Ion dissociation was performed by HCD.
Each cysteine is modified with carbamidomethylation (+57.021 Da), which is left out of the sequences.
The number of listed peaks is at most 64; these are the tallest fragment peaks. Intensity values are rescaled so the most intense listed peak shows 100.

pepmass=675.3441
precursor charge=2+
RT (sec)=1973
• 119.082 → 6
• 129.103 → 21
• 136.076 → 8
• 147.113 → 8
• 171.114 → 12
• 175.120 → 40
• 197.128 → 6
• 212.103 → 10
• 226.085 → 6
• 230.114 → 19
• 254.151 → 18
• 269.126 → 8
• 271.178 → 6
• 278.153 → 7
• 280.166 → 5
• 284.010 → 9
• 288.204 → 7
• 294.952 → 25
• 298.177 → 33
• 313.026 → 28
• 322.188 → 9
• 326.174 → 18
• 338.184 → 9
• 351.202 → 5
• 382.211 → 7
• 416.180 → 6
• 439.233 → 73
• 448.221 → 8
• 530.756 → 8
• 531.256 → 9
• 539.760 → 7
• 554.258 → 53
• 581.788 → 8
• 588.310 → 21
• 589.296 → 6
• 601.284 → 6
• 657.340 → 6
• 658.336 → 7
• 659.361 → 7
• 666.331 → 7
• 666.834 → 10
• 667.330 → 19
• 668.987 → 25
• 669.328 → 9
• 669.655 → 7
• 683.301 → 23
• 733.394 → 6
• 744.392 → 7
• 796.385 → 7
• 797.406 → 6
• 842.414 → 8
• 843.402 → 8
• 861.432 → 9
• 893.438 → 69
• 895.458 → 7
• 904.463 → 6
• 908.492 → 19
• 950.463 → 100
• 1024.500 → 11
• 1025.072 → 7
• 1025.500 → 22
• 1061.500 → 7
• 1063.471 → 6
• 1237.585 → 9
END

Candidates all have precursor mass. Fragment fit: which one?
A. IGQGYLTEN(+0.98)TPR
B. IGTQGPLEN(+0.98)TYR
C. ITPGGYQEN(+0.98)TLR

B
Matched b and y ions per candidate: 3 for A, 10 for B and 3 for C.

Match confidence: very strong
Marked peaks: 136.076 imm(Y); 171.114 b2; 175.120 y1; 212.103 TQ-H2O internal; 230.114 TQ internal; 254.151 b3-H2O; 338.184 y2; 382.211 b4-H2O; 439.233 y3; 530.756 y9-H2O 2+; 531.256 y9-NH3 2+; 539.760 y9 2+; 554.258 y4; 666.331 p-H2O 2+; 666.834 p-NH3 2+; 683.301 y5; 796.385 y6; 893.438 y7; 950.463 y8; 1061.500 y9-NH3